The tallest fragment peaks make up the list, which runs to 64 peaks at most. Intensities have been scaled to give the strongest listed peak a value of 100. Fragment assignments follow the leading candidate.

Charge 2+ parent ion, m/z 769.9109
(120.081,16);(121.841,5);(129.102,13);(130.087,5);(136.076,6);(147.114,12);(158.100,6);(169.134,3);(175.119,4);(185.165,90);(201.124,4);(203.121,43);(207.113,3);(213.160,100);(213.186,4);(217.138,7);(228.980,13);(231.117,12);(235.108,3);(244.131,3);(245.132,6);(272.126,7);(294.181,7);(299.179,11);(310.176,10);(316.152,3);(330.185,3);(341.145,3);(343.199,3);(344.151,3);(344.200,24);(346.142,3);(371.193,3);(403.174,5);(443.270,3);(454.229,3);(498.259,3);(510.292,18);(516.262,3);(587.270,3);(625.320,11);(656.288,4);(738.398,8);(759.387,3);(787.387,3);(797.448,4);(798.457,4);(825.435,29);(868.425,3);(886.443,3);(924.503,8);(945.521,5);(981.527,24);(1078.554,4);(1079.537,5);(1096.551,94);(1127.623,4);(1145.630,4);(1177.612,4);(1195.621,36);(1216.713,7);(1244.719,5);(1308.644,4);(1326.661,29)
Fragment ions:
147.114 → y1 +K
310.176 → y2 +Y
510.292 → y4 +SL
625.320 → y5 +D
738.398 → y6 +L
825.435 → y7 +S
924.503 → y8 +V
981.527 → y9 +G
1096.551 → y10 +N[+0.9840]
1195.621 → y11 +V
1326.661 → y12 +M
213.160 → b2 +VI
344.200 → b3 +M
443.270 → b4 +V
129.102 → y1-H2O
130.087 → y1-NH3
1177.612 → y11-H2O
1308.644 → y12-H2O
185.165 → a2
201.124 → int. SL
203.121 → int. MV-CO
217.138 → int. IM-CO
231.117 → int. MV
244.131 → int. GVS
245.132 → int. IM
272.126 → int. VN[+0.9840]G
316.152 → int. SLD
346.142 → int. MVN[+0.9840]
371.193 → int. VN[+0.9840]GV
136.076 → immonium Y
Top candidate: VIMVN[+0.9840]GVSLDSLYK (prob. 0.99)
Modified residues: deamidation on N5; Explained intensity: 80%; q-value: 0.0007

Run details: The sample: organism: Metallosphaera javensis; material: whole cells; treatment: none (host monoculture). Proteins were subjected to digestion with trypsin. Acquisition details: instrument Orbitrap Exploris 480, fragmentation HCD.